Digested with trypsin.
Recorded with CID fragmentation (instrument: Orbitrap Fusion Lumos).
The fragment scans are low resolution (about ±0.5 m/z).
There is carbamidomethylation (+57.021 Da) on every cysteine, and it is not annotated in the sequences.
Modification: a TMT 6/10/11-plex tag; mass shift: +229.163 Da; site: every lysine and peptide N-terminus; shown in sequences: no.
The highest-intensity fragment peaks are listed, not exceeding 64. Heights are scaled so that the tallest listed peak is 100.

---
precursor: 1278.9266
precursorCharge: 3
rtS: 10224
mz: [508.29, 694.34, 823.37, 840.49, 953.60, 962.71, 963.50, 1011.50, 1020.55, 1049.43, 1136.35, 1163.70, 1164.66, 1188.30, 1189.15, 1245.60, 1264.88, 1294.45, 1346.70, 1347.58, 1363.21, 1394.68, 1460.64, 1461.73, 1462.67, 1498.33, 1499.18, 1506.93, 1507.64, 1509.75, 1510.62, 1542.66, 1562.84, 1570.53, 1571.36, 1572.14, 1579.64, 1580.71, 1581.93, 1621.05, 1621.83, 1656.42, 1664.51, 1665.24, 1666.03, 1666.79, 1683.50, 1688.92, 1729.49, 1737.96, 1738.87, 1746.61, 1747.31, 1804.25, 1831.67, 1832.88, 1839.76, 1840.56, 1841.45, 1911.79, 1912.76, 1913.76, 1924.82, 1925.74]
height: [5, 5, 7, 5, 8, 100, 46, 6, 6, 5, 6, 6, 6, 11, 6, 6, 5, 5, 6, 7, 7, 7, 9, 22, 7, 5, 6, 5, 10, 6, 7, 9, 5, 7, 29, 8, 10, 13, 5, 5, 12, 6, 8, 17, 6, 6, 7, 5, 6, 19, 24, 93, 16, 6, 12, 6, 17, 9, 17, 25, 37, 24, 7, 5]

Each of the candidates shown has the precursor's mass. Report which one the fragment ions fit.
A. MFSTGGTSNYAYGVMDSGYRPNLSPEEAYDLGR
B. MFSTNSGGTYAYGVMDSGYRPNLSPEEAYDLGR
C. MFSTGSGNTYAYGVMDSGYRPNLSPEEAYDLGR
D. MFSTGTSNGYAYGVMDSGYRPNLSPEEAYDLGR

The answer is C, MFSTGSGNTYAYGVMDSGYRPNLSPEEAYDLGR. Count of matched b and y ions: 21 for A, 21 for B, 23 for C and 20 for D.

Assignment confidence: confident
Peaks accounted for:
508.29: b2
694.34: y6
823.37: y7
840.49: b6
953.60: y17-H2O++
962.71: y17++
1011.50: b8
1049.43: y9
1136.35: y10
1163.70: y21++
1188.30: b20++
1460.64: y13
1506.93: b26++
1509.75: b12
1570.53: y29++
1571.36: b27++
1621.05: y30++
1664.51: y31++
1737.96: y32++
1911.79: b16